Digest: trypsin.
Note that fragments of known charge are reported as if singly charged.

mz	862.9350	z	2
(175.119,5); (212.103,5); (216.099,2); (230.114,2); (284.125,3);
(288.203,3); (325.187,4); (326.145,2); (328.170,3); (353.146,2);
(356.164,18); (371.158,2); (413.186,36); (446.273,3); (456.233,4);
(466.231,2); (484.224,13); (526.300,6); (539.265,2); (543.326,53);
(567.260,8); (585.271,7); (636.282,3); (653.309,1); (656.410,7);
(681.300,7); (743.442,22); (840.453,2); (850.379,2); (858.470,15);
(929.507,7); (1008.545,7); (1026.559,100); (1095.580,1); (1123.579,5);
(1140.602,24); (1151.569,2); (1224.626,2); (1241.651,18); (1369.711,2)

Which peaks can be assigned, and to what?
m/z 175.119: y1 +R
m/z 288.203: y2 +I
m/z 446.273: y4 +GT
m/z 543.326: y5 +P
m/z 656.410: y6 +L
m/z 743.442: y7 +S
m/z 858.470: y8 +D
m/z 929.507: y9 +A
m/z 1026.559: y10 +P
m/z 1140.602: y11 +N
m/z 1241.651: y12 +T
m/z 1369.711: y14 +GA
m/z 356.164: b3 +(-17.03)-QML
m/z 413.186: b4 +G
m/z 484.224: b5 +A
m/z 585.271: b6 +T
m/z 526.300: y5-NH3
m/z 840.453: y8-H2O
m/z 1008.545: y10-H2O
m/z 1123.579: y11-NH3
m/z 1224.626: y12-NH3
m/z 567.260: b6-H2O
m/z 681.300: b7-H2O
m/z 850.379: b9-NH3
m/z 328.170: a3
m/z 212.103: internal-NP
m/z 216.099: internal-TN
m/z 230.114: internal-GAT
m/z 284.125: internal-PAD
m/z 371.158: internal-PADS

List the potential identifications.
(-17.03)-QMLGATNPADSLPGTIR, 0.99

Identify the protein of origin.
Nucleoside diphosphate kinase (LOC118262857, A0A9R0CV83, Spodoptera frugiperda), residues 113 to 129; number of other genes with the same peptide: 2.

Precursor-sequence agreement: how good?
Calculated m/z 862.9354 implies an error of -0.5 ppm.

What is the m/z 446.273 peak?
The peak at m/z 446.273 is the ion y4, which here means the last 4 residues (GTIR), charge 1+.